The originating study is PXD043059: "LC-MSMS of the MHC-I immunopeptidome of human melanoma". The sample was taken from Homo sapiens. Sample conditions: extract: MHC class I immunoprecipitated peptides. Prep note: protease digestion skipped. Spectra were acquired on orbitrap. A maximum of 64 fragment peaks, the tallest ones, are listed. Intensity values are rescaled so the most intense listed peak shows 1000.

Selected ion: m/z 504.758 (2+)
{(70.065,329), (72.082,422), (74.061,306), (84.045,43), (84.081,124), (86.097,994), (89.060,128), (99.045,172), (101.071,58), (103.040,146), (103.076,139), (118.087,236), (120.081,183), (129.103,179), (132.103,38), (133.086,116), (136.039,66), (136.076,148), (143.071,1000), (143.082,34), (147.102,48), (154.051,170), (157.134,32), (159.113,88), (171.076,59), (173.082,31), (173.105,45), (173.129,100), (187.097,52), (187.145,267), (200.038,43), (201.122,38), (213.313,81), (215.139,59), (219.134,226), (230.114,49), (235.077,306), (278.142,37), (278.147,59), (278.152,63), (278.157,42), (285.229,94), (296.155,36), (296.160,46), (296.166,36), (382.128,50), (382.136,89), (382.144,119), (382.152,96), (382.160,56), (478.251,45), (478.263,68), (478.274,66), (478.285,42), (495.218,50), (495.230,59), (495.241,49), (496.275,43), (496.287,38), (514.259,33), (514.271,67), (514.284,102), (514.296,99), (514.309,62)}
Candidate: SM[+15.9949]FLPPTTV 99%
Modified residues: oxidation on M2
Chemical formula: C46H73N9O14S
Calculated mass: 1007.4998 Da
Backbone bonds with an ion: 5 of 8
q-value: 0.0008
Protein match: Growth hormone-inducible transmembrane protein (GHITM, Q9H3K2)
Neutral mass: 1007.501 Da
Order not shown by the fragments: S1-M2, P5-T7
Annotation: 118.087 -> y_1, 219.134 -> y_2, 514.284 -> y_5, 235.077 -> b_2, 382.144 -> b_3, 495.230 -> b_4, 201.122 -> y_2-H2O, 496.275 -> y_5-H2O, 171.076 -> b_2-CH4SO, 278.152 -> PPT-H2O internal, 296.160 -> PPT internal, 70.065 -> imm P, 72.082 -> imm V, 74.061 -> imm T, 86.097 -> imm L/I, 120.081 -> imm F